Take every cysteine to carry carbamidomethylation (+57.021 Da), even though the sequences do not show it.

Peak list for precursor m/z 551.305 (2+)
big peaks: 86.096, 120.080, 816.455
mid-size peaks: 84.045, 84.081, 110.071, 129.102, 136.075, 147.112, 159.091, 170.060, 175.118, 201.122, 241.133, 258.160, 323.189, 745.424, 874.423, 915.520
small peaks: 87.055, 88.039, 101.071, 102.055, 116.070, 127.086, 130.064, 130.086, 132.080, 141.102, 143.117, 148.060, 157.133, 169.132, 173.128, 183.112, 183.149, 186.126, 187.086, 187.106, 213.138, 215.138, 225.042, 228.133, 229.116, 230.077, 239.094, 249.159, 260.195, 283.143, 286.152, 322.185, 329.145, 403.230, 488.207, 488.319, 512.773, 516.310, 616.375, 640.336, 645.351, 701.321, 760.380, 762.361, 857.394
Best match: WVAEQLISR
Confidence: 99%
Alternative assignments: none
Chemical formula: C50H80N14O14 | Explained intensity: 39% | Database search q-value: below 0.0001 | Order taken from the database: L6-S8
Fragment ions:
- 175.12: y1
- 488.32: y4
- 616.38: y5
- 745.42: y6
- 816.46: y7
- 915.52: y8
- 286.15: b2
- 258.16: a2
- 329.15: int AEQ
- 84.05: E-18 immonium
- 86.10: L/I immonium
- 101.07: Q immonium
- 102.06: E immonium
- 159.09: W immonium

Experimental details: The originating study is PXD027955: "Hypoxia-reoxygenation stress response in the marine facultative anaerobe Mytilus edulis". organism=Mytilus edulis. Recorded for this sample: material: digestive gland mitochondria; extract: phosphoprotein enrichment; treatment: normoxic control. Digested with trypsin. Mass spectrometer: Q Exactive.